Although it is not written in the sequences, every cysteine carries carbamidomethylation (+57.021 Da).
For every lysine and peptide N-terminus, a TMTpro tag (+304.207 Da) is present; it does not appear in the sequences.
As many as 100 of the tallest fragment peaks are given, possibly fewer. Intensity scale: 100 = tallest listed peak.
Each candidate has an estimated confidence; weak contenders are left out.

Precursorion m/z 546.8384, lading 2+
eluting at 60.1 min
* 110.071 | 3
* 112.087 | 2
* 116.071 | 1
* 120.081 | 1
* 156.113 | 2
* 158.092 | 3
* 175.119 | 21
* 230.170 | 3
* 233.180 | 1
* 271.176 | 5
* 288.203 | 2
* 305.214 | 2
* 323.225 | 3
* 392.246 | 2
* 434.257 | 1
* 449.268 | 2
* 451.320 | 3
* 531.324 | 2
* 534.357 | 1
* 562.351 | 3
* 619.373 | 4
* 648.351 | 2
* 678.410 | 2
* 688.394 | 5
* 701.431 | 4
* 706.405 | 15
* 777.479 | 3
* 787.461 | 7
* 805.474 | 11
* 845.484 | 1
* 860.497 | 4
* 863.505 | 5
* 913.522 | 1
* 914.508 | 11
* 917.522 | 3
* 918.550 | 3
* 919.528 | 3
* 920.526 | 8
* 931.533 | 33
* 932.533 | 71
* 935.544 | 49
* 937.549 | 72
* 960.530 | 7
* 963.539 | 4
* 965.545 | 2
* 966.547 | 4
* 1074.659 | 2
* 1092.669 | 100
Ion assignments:
112.09,R-NH3 immonium
158.09,y1-NH3
175.12,y1
271.18,y2-NH3
288.20,y2
305.21,whole tag
392.25,b1
449.27,b2
531.32,y5
534.36,a3
562.35,b3
619.37,b4
678.41,a5
688.39,b5-H2O
701.43,y7
706.41,b5
777.48,a6
787.46,b6-H2O
805.47,b6
918.55,b7
1092.67,prec
Leading candidate: SGLGSVLR
Posterior probability: 0.99
Not ruled out: n/a
Modifications: only the fixed ones
Theoretical neutral mass: 1091.6623 Da
Cleavages seen: 7 of 7
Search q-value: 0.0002
From protein: GRIP1-associated protein 1 (Gripap1, Q9JHZ4)
Protein positions: 767-774
Species: Rattus norvegicus
Neutral mass: 1091.662 Da
Order not shown by the fragments: none

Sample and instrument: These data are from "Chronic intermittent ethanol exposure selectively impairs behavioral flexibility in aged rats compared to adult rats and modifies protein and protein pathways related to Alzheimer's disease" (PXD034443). The sample was prepared from Rattus norvegicus. Sample details: material: hippocampus; time: young adult (8 weeks old at start); tmt mix: ethanol gavage and water gavage rats; fraction: 8. Protein cleavage by trypsin. Measurements were performed with Q Exactive HF as the instrument.